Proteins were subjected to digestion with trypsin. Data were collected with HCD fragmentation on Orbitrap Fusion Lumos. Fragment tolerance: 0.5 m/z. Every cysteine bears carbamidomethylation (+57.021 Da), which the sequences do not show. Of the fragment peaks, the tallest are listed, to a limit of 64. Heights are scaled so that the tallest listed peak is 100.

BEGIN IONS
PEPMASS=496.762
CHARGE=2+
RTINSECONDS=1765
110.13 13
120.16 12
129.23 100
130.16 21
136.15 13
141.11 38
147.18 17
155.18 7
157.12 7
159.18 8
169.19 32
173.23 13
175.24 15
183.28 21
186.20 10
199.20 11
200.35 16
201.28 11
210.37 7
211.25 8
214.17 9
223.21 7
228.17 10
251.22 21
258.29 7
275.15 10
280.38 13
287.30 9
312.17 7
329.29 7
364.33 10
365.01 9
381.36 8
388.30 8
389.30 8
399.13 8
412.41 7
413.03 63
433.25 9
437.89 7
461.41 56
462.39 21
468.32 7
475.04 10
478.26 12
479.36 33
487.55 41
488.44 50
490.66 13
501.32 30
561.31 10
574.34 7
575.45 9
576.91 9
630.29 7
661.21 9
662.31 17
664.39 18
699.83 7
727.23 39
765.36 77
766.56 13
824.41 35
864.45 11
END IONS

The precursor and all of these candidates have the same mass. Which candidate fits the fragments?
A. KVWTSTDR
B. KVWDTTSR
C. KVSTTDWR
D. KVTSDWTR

KVTSDWTR, labeled D.

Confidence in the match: 99%
Peak annotations:
y1-H2O	157.12
imm W	159.18
y1	175.24
a2	200.35
b2-H2O	210.37
b2-NH3	211.25
b2	228.17
y2-H2O	258.29
b3-NH3	312.17
b3	329.29
p-H2O²⁺	487.55
y5	664.39
y6	765.36
y6 M+1	766.56
y7	864.45